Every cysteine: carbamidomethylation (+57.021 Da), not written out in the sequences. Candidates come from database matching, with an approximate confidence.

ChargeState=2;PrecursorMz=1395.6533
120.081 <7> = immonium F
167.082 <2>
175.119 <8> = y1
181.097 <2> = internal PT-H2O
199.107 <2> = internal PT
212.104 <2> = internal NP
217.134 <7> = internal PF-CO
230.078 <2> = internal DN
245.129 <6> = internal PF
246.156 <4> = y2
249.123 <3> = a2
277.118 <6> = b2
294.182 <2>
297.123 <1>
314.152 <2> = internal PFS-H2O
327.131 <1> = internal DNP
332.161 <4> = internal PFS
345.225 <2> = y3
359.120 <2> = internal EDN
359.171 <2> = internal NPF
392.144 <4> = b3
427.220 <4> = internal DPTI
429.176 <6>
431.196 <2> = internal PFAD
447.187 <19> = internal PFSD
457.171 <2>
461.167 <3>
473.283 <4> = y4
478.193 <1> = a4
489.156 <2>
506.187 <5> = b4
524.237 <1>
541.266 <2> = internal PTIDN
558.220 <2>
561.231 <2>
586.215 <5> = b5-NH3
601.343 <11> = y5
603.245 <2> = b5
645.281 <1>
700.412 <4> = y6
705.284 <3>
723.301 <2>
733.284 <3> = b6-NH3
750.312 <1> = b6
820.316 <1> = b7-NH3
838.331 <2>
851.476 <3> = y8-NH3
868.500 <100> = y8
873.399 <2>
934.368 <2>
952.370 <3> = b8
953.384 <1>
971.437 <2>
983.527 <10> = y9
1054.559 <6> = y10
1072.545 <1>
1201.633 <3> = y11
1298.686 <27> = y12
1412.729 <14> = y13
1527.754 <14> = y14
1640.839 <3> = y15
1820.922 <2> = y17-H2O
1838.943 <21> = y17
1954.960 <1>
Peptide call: FEDNPFSDPTIDNPFADPAVQQVAR
Certainty: confident
Elemental formula: C124H180N32O42; Theoretical neutral mass: 2789.2933 Da; Bond coverage: 20 of 24

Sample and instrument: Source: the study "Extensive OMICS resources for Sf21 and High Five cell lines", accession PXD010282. Species listed for the study: Spodoptera frugiperda and Trichoplusia ni. Recorded for this sample: strain: Sf21; material: cells; extract: tryptic peptides, high pH reversed-phase prefractionated; method: MaxQuant Andromeda peak list, HCD FTMS. Proteolysis was carried out with trypsin. The peak lists were processed by MaxQuant, which moves fragments of known charge to their 1+ m/z.